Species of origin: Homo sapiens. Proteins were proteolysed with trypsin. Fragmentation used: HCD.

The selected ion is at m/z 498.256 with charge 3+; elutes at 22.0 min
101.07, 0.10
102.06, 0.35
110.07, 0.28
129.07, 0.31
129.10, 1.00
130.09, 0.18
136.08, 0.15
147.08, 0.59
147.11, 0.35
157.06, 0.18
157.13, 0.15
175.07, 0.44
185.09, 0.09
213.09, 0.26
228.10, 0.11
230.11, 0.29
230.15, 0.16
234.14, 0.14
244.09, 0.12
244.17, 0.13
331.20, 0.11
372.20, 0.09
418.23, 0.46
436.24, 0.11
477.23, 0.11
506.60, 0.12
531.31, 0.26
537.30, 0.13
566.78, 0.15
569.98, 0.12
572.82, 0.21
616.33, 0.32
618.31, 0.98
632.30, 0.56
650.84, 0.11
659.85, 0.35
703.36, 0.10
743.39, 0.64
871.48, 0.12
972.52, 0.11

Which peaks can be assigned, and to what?
y1 +K 147.11, y2 +S 234.14, y4 +PS 418.23, y5 +I 531.31, y7 +PD 743.39, y7^2 372.20, y8 +K 871.48, y8^2 436.24, y9 +T 972.52, y10^2 +T 537.30, y11^2 +A 572.82, y12^2 +S 616.33, y13^2 +S 659.85, y14^2 +S 703.36, b2 +SS 175.07, y1-H2O 129.10, y1-NH3 130.09, y13-H2O^2 650.84, b2-H2O 157.06, b3-H2O 244.09, a2 147.08, int. PS 185.09, int. PD 213.09, int. TK 230.15, int. TTK 331.20

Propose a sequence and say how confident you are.
SSSSATTKPDIPSSK (almost certain, 99%)

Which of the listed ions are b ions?
b2.

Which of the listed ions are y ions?
y1, y2, y4, y5, y7, y8, y9, y10, y11, y12, y13 and y14.